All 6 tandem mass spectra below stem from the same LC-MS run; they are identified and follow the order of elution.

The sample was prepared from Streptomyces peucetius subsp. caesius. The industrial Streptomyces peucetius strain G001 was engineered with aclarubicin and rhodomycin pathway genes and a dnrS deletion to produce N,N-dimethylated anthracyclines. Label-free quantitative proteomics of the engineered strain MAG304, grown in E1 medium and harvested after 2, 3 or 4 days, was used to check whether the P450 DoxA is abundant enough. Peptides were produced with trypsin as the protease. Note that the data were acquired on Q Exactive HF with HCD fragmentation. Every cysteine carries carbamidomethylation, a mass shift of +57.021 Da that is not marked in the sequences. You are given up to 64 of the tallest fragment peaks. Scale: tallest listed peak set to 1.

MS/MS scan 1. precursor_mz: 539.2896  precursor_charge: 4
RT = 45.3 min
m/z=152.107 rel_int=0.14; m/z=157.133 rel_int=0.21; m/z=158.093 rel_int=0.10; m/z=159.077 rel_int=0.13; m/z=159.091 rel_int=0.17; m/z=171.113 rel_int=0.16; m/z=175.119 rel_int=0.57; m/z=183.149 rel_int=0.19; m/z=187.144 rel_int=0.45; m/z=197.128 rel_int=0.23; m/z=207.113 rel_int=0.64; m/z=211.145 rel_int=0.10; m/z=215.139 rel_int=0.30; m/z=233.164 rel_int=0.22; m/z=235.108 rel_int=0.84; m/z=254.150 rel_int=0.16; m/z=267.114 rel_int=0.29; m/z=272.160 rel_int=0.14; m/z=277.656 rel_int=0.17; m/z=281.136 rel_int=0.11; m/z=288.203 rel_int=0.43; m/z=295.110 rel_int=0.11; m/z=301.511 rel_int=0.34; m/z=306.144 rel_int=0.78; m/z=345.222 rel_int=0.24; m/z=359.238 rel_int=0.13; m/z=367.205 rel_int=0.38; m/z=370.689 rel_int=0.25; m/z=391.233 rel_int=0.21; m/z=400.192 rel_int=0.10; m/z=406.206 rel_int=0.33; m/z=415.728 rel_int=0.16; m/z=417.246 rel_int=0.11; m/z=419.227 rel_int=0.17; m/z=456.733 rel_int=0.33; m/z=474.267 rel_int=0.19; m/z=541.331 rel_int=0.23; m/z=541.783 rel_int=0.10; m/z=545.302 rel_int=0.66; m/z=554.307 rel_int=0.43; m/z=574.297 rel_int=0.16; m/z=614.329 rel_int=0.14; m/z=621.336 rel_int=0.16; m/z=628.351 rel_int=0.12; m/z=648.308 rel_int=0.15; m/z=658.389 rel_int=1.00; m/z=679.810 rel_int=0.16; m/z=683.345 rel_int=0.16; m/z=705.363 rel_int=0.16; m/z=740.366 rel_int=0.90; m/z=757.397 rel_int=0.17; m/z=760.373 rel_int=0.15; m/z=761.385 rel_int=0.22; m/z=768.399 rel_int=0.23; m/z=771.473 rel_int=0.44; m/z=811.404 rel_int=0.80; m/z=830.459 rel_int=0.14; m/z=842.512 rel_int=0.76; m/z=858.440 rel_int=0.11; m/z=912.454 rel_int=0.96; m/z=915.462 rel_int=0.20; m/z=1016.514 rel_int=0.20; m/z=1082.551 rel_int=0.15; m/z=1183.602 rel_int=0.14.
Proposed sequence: LTENRFPLTGLTAGEHELR (almost certain, 99%)
Peak identities:
158.09 y1-NH3
175.12 y1
187.14 a2
197.13 b2-H2O
215.14 b2
254.15 LTG-H2O internal
272.16 LTG internal
277.66 y4++
288.20 y2
370.69 y6++
400.19 ENR internal
406.21 y7++
417.25 y3
456.73 y8++
541.78 y10++
554.31 y4
614.33 b5
683.35 y5
740.37 y6
761.39 b6
811.40 y7
858.44 b7
912.45 y8
1082.55 y10
1183.60 y11
Probable second peptide in the scan: YAAILAEGLR, 2+, precursor 538.81. Ions: b2 235.11, b3 306.14, y3 345.22, b4 419.23, y4 474.27, y5 545.30, y6 658.39, y7 771.47, y8 842.51

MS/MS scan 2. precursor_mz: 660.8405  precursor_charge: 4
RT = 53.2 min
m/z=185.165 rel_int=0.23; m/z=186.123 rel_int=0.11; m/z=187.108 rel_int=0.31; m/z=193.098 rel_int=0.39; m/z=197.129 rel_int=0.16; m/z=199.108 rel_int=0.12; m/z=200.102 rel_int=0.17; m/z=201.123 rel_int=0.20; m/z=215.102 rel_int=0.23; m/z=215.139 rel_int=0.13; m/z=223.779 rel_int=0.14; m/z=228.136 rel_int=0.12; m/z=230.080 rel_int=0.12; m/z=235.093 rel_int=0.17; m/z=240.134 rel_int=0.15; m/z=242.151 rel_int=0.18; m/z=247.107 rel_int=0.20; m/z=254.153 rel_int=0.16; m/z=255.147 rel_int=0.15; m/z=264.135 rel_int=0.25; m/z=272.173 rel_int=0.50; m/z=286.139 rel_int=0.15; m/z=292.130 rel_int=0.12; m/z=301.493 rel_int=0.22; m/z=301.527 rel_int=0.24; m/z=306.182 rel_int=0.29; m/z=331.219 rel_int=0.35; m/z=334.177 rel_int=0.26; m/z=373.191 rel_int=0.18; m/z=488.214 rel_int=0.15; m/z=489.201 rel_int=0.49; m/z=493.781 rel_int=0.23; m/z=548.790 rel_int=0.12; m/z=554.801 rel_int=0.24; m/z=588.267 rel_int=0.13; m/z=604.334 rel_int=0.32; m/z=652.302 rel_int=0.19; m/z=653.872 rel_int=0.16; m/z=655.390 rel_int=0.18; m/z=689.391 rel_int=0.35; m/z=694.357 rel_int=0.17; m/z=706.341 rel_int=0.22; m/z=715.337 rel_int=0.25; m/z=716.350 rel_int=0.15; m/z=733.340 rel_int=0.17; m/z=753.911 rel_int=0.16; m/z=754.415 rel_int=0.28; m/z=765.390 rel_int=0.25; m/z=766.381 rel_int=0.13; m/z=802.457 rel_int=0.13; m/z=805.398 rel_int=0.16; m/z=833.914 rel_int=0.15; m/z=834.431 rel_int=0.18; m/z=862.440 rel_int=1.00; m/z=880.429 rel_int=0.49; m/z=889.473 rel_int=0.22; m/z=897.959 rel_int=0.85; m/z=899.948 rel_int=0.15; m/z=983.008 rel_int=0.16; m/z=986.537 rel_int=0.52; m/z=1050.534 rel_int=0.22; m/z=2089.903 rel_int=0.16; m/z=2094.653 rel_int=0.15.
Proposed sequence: QYVDVAGLAGCEAVVHLAGAGVGDRR (highly likely, 90%)
Peak identities:
200.10 AGA internal
228.14 VAG internal
242.15 AGL internal
264.14 a2
286.14 DVA internal
292.13 b2
331.22 y2
373.19 b3-H2O
488.21 b4-H2O
489.20 b4-NH3
554.80 y11++
588.27 b5-NH3
604.33 y12++
653.87 y13++
689.39 y14++
715.34 b7-H2O
733.34 b7
753.91 y15++
754.42 y15++ isotope
833.91 y16++
862.44 y17++
897.96 y18++
983.01 y20++

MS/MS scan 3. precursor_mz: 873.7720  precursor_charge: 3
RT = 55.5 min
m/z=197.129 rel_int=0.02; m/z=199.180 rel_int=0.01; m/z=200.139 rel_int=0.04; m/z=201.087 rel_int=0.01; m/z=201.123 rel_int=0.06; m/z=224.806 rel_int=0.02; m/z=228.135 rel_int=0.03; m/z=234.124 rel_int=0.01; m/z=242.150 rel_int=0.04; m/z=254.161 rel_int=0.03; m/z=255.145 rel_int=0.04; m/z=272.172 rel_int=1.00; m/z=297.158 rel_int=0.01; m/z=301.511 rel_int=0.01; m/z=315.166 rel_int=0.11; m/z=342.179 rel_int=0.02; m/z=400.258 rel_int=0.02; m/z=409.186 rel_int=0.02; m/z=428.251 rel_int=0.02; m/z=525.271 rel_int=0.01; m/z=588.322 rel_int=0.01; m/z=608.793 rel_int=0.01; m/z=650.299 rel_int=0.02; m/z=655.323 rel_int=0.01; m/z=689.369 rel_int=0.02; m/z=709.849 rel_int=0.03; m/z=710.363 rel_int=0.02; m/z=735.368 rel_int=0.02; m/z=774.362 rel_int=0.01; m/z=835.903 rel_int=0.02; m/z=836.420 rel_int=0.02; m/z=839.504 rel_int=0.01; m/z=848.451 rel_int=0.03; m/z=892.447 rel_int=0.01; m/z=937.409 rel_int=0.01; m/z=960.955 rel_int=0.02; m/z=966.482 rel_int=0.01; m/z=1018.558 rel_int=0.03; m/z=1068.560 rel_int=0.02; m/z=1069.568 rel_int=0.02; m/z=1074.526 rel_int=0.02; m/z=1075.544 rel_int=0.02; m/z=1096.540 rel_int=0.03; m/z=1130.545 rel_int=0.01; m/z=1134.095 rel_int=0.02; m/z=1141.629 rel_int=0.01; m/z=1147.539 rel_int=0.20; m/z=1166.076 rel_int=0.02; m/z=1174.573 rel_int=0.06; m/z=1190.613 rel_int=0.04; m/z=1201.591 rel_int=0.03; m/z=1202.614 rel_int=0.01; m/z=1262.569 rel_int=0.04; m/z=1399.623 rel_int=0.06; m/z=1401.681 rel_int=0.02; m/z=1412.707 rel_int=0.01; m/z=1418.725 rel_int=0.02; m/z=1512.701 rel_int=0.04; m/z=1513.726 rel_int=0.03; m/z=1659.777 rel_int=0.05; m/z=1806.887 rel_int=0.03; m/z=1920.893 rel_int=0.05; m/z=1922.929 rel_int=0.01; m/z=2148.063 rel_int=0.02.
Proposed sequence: TVNINFFIHDPITGEQYSRDPR (highly likely, 90%)
Peak identities:
200.14 NI-CO internal
201.12 b2
228.14 NI internal
254.16 y2-H2O
255.15 y2-NH3
272.17 y2
297.16 b3-H2O
315.17 b3
342.18 NIN internal
400.26 a4
409.19 NFF internal
428.25 b4
525.27 b5-NH3
689.37 b6
709.85 y12++
835.90 y14++
836.42 b7
892.45 y15++
1068.56 b9-H2O
1069.57 b9-NH3
1096.54 y18++
1166.08 b20-NH3++
1174.57 b20++
1201.59 b10
1401.68 y12-NH3
1418.73 y12

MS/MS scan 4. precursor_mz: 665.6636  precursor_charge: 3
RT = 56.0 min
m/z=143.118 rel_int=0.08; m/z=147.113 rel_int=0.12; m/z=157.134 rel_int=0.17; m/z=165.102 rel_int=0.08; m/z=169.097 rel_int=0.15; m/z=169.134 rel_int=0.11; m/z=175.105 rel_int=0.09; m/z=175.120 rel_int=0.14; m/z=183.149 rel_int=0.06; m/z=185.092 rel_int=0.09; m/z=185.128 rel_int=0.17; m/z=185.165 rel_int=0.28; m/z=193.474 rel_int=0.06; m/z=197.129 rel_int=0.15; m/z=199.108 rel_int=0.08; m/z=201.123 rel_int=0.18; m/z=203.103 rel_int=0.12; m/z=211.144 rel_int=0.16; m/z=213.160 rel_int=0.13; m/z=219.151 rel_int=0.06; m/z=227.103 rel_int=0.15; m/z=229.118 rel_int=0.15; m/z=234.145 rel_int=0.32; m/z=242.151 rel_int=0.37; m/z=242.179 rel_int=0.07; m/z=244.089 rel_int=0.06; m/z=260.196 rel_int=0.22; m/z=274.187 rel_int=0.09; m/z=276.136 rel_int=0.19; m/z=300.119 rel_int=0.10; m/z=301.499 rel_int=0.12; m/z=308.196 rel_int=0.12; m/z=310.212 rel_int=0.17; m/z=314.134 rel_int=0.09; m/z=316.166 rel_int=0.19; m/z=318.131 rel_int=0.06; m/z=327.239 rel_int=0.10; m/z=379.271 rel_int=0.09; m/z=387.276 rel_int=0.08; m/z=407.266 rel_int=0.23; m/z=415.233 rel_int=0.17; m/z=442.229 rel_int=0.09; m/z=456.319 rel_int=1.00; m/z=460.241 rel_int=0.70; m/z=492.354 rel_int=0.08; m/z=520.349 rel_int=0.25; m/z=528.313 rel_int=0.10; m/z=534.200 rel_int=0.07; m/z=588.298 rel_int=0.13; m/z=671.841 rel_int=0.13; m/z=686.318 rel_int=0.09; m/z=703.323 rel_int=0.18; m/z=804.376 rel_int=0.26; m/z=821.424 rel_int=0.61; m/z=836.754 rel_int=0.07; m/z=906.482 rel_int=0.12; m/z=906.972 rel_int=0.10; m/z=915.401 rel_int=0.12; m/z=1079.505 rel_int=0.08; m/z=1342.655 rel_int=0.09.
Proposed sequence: TTDAPAFVIFQTDGAPESK (almost certain, 99%)
Peak identities:
147.11 y1
175.11 a2
185.09 b2-H2O
203.10 b2
234.15 y2
300.12 b3-H2O
314.13 PES internal
316.17 PAF internal
318.13 b3
415.23 PAFV internal
442.23 y4-H2O
460.24 y4
588.30 y6
686.32 b7-H2O
703.32 y7
804.38 y8
915.40 y9-NH3
1079.51 y10

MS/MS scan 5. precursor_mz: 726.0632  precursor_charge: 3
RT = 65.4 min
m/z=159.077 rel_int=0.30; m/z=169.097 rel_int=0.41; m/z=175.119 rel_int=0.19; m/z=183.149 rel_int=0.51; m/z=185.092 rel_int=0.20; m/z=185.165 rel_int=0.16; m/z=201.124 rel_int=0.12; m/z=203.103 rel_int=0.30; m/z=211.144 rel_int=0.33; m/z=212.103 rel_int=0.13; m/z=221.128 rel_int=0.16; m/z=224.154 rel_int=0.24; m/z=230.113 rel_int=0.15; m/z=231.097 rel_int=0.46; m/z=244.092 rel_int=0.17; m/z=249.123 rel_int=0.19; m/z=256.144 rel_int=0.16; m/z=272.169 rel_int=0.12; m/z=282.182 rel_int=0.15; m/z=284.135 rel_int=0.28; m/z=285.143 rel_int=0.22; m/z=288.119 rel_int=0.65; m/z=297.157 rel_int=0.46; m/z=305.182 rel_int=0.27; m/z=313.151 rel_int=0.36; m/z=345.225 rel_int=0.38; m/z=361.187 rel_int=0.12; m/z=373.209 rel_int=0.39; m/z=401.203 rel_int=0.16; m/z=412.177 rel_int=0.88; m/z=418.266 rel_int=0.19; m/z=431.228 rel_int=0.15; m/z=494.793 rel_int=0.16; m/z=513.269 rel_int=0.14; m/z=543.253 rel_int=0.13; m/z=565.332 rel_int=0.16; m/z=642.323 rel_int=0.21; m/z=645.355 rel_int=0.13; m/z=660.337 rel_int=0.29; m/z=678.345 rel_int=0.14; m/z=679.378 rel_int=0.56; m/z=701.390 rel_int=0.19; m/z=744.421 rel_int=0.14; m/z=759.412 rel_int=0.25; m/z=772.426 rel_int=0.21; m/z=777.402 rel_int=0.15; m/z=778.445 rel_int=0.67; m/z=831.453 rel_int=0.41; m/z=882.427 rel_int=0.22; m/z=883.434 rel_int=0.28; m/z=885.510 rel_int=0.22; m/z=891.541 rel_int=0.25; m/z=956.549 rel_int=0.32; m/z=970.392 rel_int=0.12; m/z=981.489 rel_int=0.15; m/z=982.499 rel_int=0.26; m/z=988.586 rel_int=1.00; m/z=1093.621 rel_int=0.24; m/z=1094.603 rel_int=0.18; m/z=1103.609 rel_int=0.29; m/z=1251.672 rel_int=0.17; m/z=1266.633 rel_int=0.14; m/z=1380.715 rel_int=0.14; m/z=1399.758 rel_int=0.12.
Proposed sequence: TGATVTFVPAQDPIVNFLGTK (almost certain, 99%)
Peak identities:
159.08 b2
201.12 y4-NH3++
212.10 b3-H2O
230.11 b3
297.16 PAQ internal
305.18 y3
313.15 b4-H2O
361.19 VNF internal
373.21 ATVT internal
418.27 y4
494.79 y9++
513.27 b6-H2O
565.33 y5
660.34 b7-H2O
678.35 b7
679.38 y6
778.45 y7
988.59 y9
1103.61 y10
1380.72 b14-H2O
1399.76 y13

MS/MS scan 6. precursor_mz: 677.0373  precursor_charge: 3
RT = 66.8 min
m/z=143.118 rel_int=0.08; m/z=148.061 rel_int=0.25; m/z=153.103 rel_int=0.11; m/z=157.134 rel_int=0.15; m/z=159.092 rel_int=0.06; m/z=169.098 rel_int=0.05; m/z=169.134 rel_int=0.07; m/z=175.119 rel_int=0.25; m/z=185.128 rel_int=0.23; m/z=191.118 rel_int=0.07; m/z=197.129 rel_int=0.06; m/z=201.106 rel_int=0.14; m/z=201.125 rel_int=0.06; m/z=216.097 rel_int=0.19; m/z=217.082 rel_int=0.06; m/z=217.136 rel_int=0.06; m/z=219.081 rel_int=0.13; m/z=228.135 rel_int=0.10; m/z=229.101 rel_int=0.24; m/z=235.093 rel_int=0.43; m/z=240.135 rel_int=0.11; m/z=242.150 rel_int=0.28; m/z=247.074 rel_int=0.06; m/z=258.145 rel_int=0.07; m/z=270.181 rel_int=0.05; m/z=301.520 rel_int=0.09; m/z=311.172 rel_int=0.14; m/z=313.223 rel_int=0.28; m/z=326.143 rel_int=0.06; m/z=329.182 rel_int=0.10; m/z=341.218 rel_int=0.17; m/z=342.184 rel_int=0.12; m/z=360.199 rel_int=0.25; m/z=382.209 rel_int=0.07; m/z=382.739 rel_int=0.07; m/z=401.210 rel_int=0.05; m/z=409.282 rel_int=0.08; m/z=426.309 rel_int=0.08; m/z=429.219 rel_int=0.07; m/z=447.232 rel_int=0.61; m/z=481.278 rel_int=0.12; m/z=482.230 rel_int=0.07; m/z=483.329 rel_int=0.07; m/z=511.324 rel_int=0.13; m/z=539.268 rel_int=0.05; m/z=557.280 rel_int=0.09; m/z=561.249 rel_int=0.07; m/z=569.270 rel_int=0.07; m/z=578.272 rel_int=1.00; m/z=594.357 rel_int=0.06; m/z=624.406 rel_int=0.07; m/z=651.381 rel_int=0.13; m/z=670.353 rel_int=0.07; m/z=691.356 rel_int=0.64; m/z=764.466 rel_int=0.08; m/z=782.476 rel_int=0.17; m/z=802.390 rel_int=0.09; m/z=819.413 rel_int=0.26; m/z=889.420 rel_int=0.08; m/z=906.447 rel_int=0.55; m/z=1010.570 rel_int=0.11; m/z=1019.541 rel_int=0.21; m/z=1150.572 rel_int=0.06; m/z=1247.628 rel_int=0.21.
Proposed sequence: LAGVLGLSAPMLSQLMSGQR (almost certain, 99%)
Peak identities:
157.13 a2
169.10 AP internal
175.12 y1
185.13 b2
201.11 PM-CO internal
201.13 LS internal
216.10 SQ internal
219.08 MS internal
228.14 AGV internal
229.10 PM internal
240.14 GLS-H2O internal
242.15 b3
258.15 GLS internal
270.18 GVL internal
311.17 LSQ-H2O internal
313.22 a4
329.18 LSQ internal
341.22 b4
342.18 PML internal
360.20 y3
401.21 y7-H2O++
429.22 y4-H2O
447.23 y4
483.33 a6
511.32 b6
561.25 y5-NH3
578.27 y5
624.41 b7
691.36 y6
764.47 b9-H2O
782.48 b9
802.39 y7-NH3
819.41 y7
889.42 y8-NH3
906.45 y8
1010.57 b11
1150.57 y10
1247.63 y11